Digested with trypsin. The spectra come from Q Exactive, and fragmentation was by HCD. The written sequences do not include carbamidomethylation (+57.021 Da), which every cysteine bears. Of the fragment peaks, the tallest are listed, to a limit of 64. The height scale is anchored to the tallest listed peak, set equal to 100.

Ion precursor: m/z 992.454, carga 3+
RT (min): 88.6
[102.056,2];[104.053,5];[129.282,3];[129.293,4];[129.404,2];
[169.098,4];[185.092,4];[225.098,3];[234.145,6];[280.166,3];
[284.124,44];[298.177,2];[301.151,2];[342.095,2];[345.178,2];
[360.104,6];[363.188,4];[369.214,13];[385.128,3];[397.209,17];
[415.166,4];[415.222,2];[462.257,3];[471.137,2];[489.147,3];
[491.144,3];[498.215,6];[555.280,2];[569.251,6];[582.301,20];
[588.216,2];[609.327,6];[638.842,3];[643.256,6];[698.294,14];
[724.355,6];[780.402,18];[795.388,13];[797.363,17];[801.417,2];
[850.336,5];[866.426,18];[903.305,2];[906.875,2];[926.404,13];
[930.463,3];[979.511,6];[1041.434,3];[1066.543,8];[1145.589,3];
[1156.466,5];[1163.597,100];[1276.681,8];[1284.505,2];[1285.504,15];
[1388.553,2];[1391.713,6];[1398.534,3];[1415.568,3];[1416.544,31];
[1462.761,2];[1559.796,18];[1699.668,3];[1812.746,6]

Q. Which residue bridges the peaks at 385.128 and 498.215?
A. The gap amounts to 113.087; the matching residue is leucine or isoleucine (L/I) at residue mass 113.084.

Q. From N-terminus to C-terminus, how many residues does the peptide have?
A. A total of 27 residues.

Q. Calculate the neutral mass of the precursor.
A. From (m/z − 1.00728) × 3 we get 2974.340 Da.

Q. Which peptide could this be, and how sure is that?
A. SHCIAEVEN[+0.9840]DEMPADLPSLAADFVESK
Posterior probability: 0.99

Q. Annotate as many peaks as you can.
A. 234.145 = y2, 363.188 = y3, 462.257 = y4, 609.327 = y5, 724.355 = y6, 795.388 = y7, 866.426 = y8, 979.511 = y9, 1066.543 = y10, 1163.597 = y11, 582.301 = y11^2, 1276.681 = y12, 638.842 = y12^2, 1391.713 = y13, 1559.796 = y15, 780.402 = y15^2, 225.098 = b2, 385.128 = b3, 498.215 = b4, 569.251 = b5, 698.294 = b6, 797.363 = b7, 926.404 = b8, 1041.434 = b9, 1156.466 = b10, 1285.504 = b11, 643.256 = b11^2, 1416.544 = b12, 1699.668 = b15, 850.336 = b15^2, 1812.746 = b16, 906.875 = b16^2, 345.178 = y3-18, 1145.589 = y11-18, 1398.534 = b12-18, 1388.553 = a12, 169.098 = int. PA, 185.092 = int. PS, 280.166 = int. LPS-18, 284.124 = int. PAD, 298.177 = int. LPS, 342.095 = int. EN[+0.9840]D-18, 360.104 = int. EN[+0.9840]D, 369.214 = int. PSLA, 397.209 = int. PADL, 415.166 = int. MPAD, 489.147 = int. EN[+0.9840]DE, 491.144 = int. N[+0.9840]DEM, 555.280 = int. PSLAAD, 102.056 = Imm-E, 104.053 = Imm-M

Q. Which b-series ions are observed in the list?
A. b2, b3, b4, b5, b6, b7, b8, b9, b10, b11, b12, b15 and b16.

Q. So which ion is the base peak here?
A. Peak m/z 1163.597 -> y11: the last 11 residues (PSLAADFVESK), charge 1+.

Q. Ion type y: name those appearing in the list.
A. y2, y3, y4, y5, y6, y7, y8, y9, y10, y11, y12, y13 and y15.